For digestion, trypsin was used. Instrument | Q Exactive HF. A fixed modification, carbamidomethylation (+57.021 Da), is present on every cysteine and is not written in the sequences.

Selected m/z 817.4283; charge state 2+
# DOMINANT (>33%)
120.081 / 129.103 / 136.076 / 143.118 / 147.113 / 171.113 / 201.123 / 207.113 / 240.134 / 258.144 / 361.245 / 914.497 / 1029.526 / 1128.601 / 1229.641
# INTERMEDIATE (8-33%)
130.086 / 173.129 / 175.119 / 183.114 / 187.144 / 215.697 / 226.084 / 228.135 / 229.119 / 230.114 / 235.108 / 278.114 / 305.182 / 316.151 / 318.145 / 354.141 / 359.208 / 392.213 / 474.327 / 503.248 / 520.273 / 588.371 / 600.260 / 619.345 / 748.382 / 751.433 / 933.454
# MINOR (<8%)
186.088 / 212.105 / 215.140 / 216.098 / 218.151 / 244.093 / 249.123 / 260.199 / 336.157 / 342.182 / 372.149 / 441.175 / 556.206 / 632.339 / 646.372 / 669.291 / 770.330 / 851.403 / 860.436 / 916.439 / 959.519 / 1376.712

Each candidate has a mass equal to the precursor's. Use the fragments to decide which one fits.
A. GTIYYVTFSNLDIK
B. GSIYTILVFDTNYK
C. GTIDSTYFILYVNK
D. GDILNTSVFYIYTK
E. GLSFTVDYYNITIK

The answer is E. Matched b and y ion counts: 2 for A, 3 for B, 1 for C, 1 for D and 13 for E.

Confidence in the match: 99%
Peak annotations: 201.123 = int(LS) | 1029.526 = y8 | 120.081 = immonium F | 207.113 = int(SF-CO) | 1128.601 = y9 | 1229.641 = y10 | 143.118 = a2 | 914.497 = y7 | 136.076 = immonium Y | 147.113 = y1 | 129.103 = y1-H2O | 258.144 = b3 | 171.113 = b2 | 240.134 = b3-H2O | 361.245 = y3 | 751.433 = y6 | 318.145 = int(SFT-H2O) | 278.114 = int(YN) | 173.129 = int(LS-CO) | 235.108 = int(SF) | 588.371 = y5 | 130.086 = y1-NH3 | 474.327 = y4 | 316.151 = int(TVD) | 183.114 = int(LS-H2O) | 187.144 = int(IT-CO) | 228.135 = int(NI) | 215.140 = int(IT) | 1376.712 = y11 | 336.157 = int(SFT) | 556.206 = int(DYYN) | 249.123 = int(FT) | 441.175 = int(YYN) | 260.199 = y2